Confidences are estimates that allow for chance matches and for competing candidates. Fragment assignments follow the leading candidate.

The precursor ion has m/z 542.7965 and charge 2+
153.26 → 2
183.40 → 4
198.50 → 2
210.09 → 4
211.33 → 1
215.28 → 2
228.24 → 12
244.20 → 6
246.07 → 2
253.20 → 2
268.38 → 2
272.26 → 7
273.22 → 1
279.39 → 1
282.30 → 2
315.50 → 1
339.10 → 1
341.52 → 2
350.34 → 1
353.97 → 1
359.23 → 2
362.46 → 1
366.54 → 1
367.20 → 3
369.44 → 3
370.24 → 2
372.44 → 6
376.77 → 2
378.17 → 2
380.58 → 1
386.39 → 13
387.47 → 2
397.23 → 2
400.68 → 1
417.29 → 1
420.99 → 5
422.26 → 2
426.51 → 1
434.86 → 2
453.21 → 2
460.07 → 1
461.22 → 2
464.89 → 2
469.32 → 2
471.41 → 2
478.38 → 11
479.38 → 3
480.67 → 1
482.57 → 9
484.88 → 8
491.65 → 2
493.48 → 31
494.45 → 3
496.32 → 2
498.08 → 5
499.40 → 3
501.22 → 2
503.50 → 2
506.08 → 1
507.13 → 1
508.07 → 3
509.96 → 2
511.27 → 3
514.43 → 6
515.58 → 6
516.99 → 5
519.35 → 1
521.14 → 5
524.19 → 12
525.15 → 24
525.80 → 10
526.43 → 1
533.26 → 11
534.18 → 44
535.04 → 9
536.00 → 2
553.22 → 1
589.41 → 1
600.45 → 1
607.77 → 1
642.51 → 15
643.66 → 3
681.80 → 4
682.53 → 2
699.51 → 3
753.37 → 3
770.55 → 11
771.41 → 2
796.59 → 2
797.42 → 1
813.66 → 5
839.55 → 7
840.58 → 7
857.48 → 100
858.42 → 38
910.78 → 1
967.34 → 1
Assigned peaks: 272.26 [y2], 386.39 [y3], 514.43 [y4], 642.51 [y5], 770.55 [y6], 857.48 [y7], 493.48 [y8^2], 228.24 [b2], 699.51 [b6], 813.66 [b7], 839.55 [y7-H2O], 682.53 [b6-NH3], 534.18 [p-H2O^2], 387.47 [y3+i], 643.66 [y5+i], 771.41 [y6+i], 858.42 [y7+i]
Best match: VKSQQQNPR
How sure: secure, 99%
Mods: none
Theoretical neutral mass: 1083.5785 Da
Backbone bonds with an ion: 7 of 8
Precursor neutral mass: 1083.578 Da

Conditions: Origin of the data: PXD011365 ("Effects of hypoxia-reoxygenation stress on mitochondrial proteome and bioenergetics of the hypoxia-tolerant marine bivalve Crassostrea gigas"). Taxonomy: Magallana gigas. The protease used was trypsin. Peptide fragmentation: CID. Expect fragment mass errors of up to 0.5 m/z.